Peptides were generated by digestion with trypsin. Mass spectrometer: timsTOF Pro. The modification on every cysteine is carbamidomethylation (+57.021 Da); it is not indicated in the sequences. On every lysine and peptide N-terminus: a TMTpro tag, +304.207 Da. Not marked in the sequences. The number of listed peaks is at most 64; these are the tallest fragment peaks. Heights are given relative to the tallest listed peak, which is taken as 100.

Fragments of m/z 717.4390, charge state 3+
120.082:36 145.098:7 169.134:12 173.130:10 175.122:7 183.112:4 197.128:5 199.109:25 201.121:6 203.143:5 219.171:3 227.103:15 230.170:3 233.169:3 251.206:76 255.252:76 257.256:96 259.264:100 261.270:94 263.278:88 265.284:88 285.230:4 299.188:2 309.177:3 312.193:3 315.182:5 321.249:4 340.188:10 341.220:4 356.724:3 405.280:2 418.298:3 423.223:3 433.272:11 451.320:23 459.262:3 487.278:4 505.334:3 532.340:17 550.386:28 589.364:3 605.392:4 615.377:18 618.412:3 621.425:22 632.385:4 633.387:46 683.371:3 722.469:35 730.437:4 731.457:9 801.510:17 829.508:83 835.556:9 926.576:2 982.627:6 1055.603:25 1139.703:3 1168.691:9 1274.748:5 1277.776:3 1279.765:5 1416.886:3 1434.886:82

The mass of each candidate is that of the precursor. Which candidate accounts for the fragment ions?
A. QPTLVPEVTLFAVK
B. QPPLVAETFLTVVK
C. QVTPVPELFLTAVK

Option C: QVTPVPELFLTAVK.

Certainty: 99%
Annotation: 120.082 is F immonium | 340.188 is int(PEL) | 405.280 is a1 | 423.223 is int(PVPE) | 433.272 is b1 | 451.320 is y1 | 532.340 is b2 | 550.386 is y2 | 605.392 is a3 | 615.377 is b3-H2O | 621.425 is y3 | 633.387 is b3 | 683.371 is int(PVPELF) | 722.469 is y4 | 730.437 is b4 | 801.510 is a5 | 829.508 is b5 | 835.556 is y5 | 982.627 is y6 | 1055.603 is b7 | 1168.691 is b8